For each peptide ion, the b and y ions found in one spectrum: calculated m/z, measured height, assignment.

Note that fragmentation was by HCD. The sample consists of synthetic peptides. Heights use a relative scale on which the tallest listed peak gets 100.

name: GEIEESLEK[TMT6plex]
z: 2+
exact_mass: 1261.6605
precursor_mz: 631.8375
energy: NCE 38
mzs: [505.318, 376.276, 705.434, 187.071, 834.477, 618.402, 963.520, 300.155, 429.198, 1076.604]
intensities: [100, 84, 80, 46, 43, 42, 24, 22, 7, 2]
ann: ["y2", "y1", "y4", "b2", "y5", "y3", "y6", "b3", "b4", "y7"]

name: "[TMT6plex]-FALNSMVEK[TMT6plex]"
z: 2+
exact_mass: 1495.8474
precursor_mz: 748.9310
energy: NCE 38
mzs: [448.276, 377.239, 376.276, 505.318, 561.360, 675.403, 762.435, 604.387, 893.475, 822.459, 936.502, 735.427, 1121.586, 1120.623, 1049.586, 992.544]
intensities: [100, 83, 73, 56, 45, 37, 35, 34, 28, 26, 25, 22, 21, 17, 16, 15]
ann: ["b2", "b1", "y1", "y2", "b3", "b4", "b5", "y3", "b6", "y5", "y6", "y4", "b8", "y8", "y7", "b7"]

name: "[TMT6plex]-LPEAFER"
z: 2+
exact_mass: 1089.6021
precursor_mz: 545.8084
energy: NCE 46
mzs: [175.119, 343.254, 569.350, 748.362, 522.267, 640.387, 304.162, 651.310, 451.230, 440.307, 787.455]
intensities: [100, 77, 58, 44, 42, 33, 10, 9, 6, 4, 4]
ann: ["y1", "b1", "b3", "y6", "y4", "b4", "y2", "y5", "y3", "b2", "b5"]

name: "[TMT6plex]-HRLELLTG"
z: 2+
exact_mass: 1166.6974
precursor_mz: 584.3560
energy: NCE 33
mzs: [496.316, 546.840, 383.232, 439.774, 177.087, 991.625, 878.541, 765.457, 290.171, 801.483, 367.229, 523.330, 403.255]
intensities: [100, 65, 52, 43, 34, 19, 9, 6, 5, 5, 4, 4, 2]
ann: ["b6²⁺", "b7²⁺", "b4²⁺", "b5²⁺", "y2", "b6", "b5", "b4", "y3", "y7", "b1", "b2", "y4"]

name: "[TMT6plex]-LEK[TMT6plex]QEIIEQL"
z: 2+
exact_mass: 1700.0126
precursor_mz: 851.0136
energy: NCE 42
mzs: [543.832, 600.374, 656.916, 472.297, 1086.656, 721.437, 343.254, 615.371, 957.613, 1199.740, 132.102, 260.160, 744.414, 785.466]
intensities: [100, 32, 12, 10, 10, 9, 7, 3, 3, 3, 2, 2, 2, 1]
ann: ["b5²⁺", "b6²⁺", "b7²⁺", "b2", "b5", "b8²⁺", "b1", "y5", "b4", "b6", "y1", "y2", "y6", "b9²⁺"]